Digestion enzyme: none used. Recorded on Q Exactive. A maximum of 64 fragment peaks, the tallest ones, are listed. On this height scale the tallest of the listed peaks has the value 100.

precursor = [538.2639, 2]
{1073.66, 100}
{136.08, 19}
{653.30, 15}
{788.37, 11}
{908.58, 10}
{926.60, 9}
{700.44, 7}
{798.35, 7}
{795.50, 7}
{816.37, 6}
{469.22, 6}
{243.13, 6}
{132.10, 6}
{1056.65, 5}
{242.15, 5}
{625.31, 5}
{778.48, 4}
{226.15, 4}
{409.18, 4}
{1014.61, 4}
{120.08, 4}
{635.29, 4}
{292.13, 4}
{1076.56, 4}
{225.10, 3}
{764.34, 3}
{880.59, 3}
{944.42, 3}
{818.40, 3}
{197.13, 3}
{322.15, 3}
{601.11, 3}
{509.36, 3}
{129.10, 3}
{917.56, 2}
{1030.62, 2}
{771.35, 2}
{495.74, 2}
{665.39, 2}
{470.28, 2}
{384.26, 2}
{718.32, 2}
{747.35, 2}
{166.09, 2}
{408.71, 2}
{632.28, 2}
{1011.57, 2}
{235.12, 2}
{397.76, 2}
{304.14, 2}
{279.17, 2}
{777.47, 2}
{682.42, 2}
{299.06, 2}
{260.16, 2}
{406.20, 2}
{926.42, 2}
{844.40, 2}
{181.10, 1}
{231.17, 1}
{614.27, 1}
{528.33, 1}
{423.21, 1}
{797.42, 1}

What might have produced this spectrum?
SPHSPFYQL
Posterior probability: 98%

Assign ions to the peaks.
132.10 (y1), 260.16 (y2), 322.15 (b3), 409.18 (b4), 653.30 (b6), 816.37 (b7), 944.42 (b8), 242.15 (y2-H2O), 243.13 (y2-NH3), 406.20 (y3-NH3), 304.14 (b3-H2O), 635.29 (b6-H2O), 798.35 (b7-H2O), 625.31 (a6), 788.37 (a7), 469.22 (int HSPF), 136.08 (immonium Y)

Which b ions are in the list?
b3, b4, b6, b7 and b8.

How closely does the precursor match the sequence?
The theoretical value, m/z 538.2640, yields a relative error of -0.2 ppm.